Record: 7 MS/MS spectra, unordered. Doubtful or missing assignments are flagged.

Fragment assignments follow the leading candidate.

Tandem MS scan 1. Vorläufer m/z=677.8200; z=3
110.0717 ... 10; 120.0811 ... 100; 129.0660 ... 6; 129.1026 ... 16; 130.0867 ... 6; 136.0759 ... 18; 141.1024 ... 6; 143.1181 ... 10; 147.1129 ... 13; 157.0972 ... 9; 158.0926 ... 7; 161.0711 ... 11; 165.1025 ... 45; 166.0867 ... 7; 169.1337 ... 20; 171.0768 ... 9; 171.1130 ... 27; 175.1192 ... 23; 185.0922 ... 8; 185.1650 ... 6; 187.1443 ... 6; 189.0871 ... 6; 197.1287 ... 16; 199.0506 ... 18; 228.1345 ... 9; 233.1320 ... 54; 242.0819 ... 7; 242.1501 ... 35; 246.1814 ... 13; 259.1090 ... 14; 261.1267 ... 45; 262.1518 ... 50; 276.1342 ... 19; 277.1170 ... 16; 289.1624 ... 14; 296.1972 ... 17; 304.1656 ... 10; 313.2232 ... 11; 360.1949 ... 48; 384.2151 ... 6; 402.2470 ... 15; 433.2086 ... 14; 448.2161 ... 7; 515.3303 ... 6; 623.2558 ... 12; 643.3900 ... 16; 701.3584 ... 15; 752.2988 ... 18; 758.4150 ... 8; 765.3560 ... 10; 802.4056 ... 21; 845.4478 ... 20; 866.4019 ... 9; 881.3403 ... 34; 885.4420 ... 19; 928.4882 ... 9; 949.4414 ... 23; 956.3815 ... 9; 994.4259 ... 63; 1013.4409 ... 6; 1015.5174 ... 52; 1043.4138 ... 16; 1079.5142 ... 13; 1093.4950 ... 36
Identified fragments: -
First choice: unidentified

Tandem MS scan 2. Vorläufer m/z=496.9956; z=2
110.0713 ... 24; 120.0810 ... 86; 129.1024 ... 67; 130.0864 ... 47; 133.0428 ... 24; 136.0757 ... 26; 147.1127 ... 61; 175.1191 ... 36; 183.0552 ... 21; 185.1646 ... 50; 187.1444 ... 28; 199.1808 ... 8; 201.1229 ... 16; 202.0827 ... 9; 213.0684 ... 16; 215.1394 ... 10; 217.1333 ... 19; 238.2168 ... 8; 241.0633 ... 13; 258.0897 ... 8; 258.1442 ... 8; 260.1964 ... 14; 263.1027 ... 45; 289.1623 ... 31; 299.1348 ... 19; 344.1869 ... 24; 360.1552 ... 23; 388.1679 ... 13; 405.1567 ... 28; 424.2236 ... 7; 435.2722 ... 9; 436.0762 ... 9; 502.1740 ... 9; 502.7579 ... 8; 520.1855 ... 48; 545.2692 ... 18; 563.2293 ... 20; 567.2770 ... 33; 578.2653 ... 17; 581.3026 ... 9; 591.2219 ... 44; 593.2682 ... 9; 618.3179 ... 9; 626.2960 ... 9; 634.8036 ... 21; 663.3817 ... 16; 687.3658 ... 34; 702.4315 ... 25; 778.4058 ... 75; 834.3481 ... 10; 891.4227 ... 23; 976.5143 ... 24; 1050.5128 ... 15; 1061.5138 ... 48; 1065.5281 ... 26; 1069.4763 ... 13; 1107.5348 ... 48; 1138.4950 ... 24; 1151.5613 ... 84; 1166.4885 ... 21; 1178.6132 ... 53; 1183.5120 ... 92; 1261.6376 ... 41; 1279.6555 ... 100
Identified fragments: -
First choice: unknown

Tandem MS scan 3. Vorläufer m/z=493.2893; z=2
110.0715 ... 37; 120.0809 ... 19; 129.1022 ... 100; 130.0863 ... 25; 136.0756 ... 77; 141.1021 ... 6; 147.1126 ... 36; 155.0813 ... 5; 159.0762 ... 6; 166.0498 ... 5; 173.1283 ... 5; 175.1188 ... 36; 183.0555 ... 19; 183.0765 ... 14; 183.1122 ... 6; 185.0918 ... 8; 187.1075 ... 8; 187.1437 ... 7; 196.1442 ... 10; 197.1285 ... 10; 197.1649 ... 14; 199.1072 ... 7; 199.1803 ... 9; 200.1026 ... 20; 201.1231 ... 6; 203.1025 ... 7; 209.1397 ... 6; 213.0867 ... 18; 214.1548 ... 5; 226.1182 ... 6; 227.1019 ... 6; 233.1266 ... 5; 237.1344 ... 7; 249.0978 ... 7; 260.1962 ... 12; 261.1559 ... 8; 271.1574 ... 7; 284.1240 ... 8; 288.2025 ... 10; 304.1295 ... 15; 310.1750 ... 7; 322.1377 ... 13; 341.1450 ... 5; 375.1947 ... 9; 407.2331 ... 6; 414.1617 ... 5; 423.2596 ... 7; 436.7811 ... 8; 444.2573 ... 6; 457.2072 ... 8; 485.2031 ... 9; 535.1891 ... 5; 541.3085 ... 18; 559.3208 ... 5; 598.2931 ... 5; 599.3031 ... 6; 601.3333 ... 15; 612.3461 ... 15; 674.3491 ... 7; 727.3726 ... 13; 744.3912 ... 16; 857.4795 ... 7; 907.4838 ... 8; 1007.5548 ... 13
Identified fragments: 147.1126 -> y1 +K; 260.1962 -> y2 +I; 423.2596 -> y3 +Y; 744.3912 -> y6 +YAS; 857.4795 -> y7 +L; 129.1022 -> y1-H2O; 130.0863 -> y1-NH3; 304.1295 -> int YAS-H2O; 322.1377 -> int YAS; 485.2031 -> int YASY; 136.0756 -> immonium Y
First choice: KLYASYIK
How sure: uncertain
Other possibilities: KIASYYIK [outside chance]
Different peptides fit this precursor.

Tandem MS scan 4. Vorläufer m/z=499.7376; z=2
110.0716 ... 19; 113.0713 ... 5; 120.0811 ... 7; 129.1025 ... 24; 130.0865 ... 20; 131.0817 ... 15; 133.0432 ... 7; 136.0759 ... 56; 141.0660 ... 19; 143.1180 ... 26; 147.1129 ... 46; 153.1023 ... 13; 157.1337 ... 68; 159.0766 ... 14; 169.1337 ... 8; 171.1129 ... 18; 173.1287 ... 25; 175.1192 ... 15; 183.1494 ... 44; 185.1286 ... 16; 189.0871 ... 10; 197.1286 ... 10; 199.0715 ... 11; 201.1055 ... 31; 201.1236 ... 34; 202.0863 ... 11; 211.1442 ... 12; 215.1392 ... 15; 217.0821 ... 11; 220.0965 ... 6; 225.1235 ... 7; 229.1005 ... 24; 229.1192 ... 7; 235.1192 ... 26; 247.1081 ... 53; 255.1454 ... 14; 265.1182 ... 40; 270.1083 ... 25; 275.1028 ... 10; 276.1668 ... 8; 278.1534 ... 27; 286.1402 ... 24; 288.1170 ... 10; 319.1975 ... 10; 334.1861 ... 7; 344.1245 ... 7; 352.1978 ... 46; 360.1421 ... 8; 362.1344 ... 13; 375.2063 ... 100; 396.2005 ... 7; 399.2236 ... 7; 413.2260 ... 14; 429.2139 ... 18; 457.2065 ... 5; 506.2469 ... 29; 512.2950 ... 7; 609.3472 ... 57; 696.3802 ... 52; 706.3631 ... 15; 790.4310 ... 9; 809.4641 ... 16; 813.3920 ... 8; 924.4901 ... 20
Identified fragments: 147.1129 -> y1 +K; 278.1534 -> y2 +M; 375.2063 -> y3 +P; 506.2469 -> y4 +M; 706.3631 -> y6 +SL; 129.1025 -> y1-H2O; 130.0865 -> y1-NH3; 275.1028 -> b2-H2O; 362.1344 -> b3-H2O; 265.1182 -> a2; 360.1421 -> int MPM; 429.2139 -> int SLMP; 136.0759 -> immonium Y
First choice: EYSLMPMK
How sure: probable
Other possibilities: none
Mods: none
Matched intensity: 30%
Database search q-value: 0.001
Protein: Probable oligoribonuclease (LOC118276273, A0A2H1VBG2)

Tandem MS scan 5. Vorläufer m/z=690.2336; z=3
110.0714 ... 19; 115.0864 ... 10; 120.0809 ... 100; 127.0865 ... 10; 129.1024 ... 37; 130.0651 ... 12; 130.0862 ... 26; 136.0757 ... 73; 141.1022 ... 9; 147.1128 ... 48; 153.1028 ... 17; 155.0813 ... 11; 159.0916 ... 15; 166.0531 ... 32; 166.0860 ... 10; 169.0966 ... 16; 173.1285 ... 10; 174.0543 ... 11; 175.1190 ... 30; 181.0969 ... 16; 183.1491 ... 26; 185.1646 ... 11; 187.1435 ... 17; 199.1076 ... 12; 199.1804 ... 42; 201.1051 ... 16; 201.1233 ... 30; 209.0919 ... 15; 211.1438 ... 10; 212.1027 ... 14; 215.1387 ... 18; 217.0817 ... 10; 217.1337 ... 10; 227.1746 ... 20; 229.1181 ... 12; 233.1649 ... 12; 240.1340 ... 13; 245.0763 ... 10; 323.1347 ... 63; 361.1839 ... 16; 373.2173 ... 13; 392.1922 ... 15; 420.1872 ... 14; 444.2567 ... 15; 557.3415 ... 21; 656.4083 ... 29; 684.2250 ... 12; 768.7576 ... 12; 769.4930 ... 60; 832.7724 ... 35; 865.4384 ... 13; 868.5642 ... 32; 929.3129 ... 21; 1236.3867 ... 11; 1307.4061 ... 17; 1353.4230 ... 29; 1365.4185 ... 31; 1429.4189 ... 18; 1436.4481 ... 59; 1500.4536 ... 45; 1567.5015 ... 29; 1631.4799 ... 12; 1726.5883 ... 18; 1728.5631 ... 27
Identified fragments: -
First choice: not identified

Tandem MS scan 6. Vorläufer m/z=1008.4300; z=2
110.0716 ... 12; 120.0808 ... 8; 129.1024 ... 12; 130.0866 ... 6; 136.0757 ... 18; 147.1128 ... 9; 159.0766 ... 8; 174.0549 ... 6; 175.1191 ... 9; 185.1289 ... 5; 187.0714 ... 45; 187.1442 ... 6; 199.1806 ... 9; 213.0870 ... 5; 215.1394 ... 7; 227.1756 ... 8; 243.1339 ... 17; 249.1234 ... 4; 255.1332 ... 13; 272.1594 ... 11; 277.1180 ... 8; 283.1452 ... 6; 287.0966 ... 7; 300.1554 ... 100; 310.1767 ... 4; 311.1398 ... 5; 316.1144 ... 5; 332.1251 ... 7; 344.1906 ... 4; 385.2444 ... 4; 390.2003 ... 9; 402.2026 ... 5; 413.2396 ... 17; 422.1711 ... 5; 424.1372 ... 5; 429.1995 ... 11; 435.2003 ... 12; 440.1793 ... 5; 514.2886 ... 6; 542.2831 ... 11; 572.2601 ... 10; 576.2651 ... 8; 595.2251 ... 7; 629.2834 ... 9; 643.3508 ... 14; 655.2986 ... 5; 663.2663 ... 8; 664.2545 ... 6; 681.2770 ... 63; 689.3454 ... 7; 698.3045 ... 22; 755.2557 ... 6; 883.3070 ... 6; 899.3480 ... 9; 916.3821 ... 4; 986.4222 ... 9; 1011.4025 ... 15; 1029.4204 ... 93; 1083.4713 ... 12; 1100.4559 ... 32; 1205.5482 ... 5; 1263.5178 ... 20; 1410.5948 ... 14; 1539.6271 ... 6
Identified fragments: -
First choice: none found

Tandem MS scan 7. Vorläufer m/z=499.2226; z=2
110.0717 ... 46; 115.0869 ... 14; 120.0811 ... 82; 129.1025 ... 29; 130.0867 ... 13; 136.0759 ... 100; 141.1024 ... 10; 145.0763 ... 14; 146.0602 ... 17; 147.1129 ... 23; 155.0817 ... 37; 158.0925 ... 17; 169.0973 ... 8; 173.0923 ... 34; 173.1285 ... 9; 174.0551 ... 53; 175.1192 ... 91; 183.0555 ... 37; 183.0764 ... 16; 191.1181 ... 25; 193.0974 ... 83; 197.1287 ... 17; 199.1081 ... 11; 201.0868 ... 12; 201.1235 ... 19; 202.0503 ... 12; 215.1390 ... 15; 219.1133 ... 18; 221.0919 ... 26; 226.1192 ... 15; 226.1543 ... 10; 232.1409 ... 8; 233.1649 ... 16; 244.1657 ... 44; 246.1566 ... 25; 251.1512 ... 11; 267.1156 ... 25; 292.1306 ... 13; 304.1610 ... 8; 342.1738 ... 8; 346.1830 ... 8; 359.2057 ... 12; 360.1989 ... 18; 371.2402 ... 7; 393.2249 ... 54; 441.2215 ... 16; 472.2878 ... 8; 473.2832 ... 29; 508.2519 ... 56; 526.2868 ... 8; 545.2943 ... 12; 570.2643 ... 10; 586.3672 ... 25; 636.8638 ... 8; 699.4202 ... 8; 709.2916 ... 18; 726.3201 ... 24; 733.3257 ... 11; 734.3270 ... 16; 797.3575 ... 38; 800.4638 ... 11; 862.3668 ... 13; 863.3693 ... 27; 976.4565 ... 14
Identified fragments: -
First choice: no peptide assigned

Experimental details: Species in the dataset: Spodoptera frugiperda and Trichoplusia ni. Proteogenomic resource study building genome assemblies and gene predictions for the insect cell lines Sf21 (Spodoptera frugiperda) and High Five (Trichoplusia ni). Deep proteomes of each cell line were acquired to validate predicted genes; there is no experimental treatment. Cell pellets lysed by sonication in RapiGest, reduced/alkylated, TCA precipitated, LysC/trypsin digested, HLB desalted, offline high-pH RP fractionation into 10 pooled fractions; nanoLC-MS/MS DDA HCD on Orbitrap Fusion Lumos. The digest was prepared with trypsin. Multiply charged fragments may be listed at their singly charged m/z, since the data were charge-deconvoluted.